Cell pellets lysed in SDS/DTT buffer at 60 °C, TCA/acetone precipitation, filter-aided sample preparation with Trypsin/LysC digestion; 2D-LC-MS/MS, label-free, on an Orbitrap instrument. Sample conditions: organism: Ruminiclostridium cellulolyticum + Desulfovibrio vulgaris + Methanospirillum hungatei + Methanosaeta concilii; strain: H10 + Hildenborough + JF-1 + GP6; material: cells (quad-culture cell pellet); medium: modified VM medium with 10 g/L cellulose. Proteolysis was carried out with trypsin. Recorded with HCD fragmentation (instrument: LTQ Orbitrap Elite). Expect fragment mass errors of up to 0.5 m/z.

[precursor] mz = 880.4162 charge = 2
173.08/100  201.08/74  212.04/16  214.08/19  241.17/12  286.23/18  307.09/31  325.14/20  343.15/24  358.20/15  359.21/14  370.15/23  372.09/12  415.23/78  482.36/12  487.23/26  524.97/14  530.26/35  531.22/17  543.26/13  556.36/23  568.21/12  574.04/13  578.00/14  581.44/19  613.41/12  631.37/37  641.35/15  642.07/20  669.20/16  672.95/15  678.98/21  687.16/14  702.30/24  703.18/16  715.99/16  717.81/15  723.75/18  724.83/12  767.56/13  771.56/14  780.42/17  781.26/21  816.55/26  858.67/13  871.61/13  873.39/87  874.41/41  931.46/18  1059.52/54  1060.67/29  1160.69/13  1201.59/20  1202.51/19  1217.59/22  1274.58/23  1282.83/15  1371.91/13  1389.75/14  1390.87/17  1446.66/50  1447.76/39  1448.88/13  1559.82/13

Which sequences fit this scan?
SILGDGGTWGNATDGPNK
Estimated confidence: 0.99
Other contenders: none in contention

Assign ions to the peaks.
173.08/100[a2]  201.08/74[b2]  212.04/16[unassigned]  214.08/19[unassigned]  241.17/12[unassigned]  286.23/18[a3]  307.09/31[unassigned]  325.14/20[unassigned]  343.15/24[a4]  358.20/15[y3]  359.21/14[unassigned]  370.15/23[unassigned]  372.09/12[unassigned]  415.23/78[y4]  482.36/12[unassigned]  487.23/26[unassigned]  524.97/14[unassigned]  530.26/35[y5]  531.22/17[unassigned]  543.26/13[b6]  556.36/23[unassigned]  568.21/12[unassigned]  574.04/13[unassigned]  578.00/14[unassigned]  581.44/19[unassigned]  613.41/12[unassigned]  631.37/37[y6]  641.35/15[unassigned]  642.07/20[unassigned]  669.20/16[unassigned]  672.95/15[unassigned]  678.98/21[unassigned]  687.16/14[unassigned]  702.30/24[y7]  703.18/16[unassigned]  715.99/16[unassigned]  717.81/15[unassigned]  723.75/18[y15^2]  724.83/12[unassigned]  767.56/13[unassigned]  771.56/14[unassigned]  780.42/17[y16^2]  781.26/21[unassigned]  816.55/26[unassigned]  858.67/13[unassigned]  871.61/13[parent-18^2]  873.39/87[y9]  874.41/41[y9 13C]  931.46/18[unassigned]  1059.52/54[y10]  1060.67/29[y10 13C]  1160.69/13[unassigned]  1201.59/20[unassigned]  1202.51/19[unassigned]  1217.59/22[y12]  1274.58/23[y13]  1282.83/15[unassigned]  1371.91/13[unassigned]  1389.75/14[y14]  1390.87/17[unassigned]  1446.66/50[y15]  1447.76/39[y15 13C]  1448.88/13[unassigned]  1559.82/13[y16]

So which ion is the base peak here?
Peak m/z 173.08 -> a2: the first 2 residues (SI), charge 1+, minus CO.

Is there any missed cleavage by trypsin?
The peptide contains none.

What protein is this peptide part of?
cellulase (Ccel_0649, B8I7A6, Ruminiclostridium cellulolyticum), residues 87 to 104.

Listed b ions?
b2 and b6.